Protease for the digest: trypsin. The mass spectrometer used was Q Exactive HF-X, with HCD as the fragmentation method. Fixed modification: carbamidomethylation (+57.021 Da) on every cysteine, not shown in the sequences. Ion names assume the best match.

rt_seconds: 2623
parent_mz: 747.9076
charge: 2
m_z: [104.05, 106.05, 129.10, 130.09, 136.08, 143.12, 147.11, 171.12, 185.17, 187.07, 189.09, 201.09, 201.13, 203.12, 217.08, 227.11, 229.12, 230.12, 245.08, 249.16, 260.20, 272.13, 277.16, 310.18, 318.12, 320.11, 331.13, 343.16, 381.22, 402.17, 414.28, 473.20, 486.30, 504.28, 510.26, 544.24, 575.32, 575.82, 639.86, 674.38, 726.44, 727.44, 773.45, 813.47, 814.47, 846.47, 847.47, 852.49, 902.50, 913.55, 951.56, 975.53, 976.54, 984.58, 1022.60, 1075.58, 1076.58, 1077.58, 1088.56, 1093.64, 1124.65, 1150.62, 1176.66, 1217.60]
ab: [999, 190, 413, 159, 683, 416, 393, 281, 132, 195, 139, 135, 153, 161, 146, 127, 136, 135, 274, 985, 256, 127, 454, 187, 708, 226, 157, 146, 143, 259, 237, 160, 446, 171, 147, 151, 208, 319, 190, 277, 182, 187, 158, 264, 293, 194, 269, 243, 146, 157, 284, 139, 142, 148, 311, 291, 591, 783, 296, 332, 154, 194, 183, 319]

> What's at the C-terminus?
Lysine, written K.

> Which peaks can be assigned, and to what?
y1 = 147.11, y7 = 852.49, y8 = 951.56, y9 = 1022.60, y10 = 1093.64, y13²⁺ = 639.86, b2 = 217.08, b4 = 331.13, b5 = 402.17, b6 = 473.20, b7 = 544.24, y1-H2O = 129.10, y1-NH3 = 130.09, a2 = 189.09

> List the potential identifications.
* DTGGAAAVESLTFKK | 99%
Another precursor seems to contribute: YLEGEEVSTPELK [z=2] - y2 = 260.20, b2 = 277.16, y4 = 486.30, y6 = 674.38, y7 = 773.45, y8 = 902.50, y10 = 1088.56, y11 = 1217.60